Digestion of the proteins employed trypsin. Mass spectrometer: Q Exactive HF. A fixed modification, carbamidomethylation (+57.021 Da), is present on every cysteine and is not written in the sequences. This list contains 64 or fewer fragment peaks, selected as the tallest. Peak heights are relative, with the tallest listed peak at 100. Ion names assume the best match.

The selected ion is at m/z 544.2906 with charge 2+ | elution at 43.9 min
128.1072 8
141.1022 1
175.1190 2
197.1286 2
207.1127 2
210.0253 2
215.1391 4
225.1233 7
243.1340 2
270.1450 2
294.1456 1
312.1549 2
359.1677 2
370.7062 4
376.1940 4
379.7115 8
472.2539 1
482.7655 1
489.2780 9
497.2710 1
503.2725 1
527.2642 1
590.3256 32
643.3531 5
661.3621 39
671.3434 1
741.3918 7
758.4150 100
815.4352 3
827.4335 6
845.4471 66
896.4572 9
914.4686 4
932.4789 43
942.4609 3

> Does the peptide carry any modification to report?
None to report.

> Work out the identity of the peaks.
mz,ion
175.1190,y1
215.1391,a2
225.1233,b2-H2O
243.1340,b2
359.1677,y3-NH3
376.1940,y3
472.2539,y4-NH3
489.2780,y4
827.4335,y7-H2O
845.4471,y7

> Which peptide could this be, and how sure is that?
ELDLQLNSR
Conf.: 0.99

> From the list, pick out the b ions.
b2.

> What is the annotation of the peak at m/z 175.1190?
The signal at m/z 175.1190 corresponds to y1, namely the last residue (R), charge 1+.